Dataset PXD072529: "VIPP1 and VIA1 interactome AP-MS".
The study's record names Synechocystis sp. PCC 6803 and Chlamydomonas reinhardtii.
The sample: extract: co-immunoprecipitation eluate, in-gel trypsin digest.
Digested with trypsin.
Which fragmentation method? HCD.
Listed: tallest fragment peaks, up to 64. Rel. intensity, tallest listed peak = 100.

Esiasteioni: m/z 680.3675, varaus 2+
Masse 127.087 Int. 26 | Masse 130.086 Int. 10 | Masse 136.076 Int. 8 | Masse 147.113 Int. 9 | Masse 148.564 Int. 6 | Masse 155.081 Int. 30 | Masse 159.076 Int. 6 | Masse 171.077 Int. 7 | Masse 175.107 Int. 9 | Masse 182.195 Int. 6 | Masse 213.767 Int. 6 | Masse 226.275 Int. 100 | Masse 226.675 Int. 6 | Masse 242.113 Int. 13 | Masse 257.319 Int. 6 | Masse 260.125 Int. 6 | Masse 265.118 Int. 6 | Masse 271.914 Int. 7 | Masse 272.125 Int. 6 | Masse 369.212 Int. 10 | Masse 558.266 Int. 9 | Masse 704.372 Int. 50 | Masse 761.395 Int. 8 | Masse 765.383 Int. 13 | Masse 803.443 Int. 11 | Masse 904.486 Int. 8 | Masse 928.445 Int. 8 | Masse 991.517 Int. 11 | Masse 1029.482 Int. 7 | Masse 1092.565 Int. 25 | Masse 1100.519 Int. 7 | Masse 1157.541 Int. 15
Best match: GPLTSTVPNGW(kyn)VK 0.85
Modifications: oxidation to kynurenine on W11; Calculated monoisotopic mass: 1358.7194 Da; Matched intensity: 44%; Bond coverage: 7 of 12; Protein match: tRNA-binding domain-containing protein (CHLRE_03g145967v5, A0A2K3DVD7); Protein positions: 431-443; Taxon: Chlamydomonas reinhardtii
Assignments: 127.087 is a2; 130.086 is y1-NH3; 147.113 is y1; 155.081 is b2; 369.212 is b4; 558.266 is internal PNGW(kyn)V; 704.372 is y6; 803.443 is y7; 904.486 is y8; 991.517 is y9; 1092.565 is y10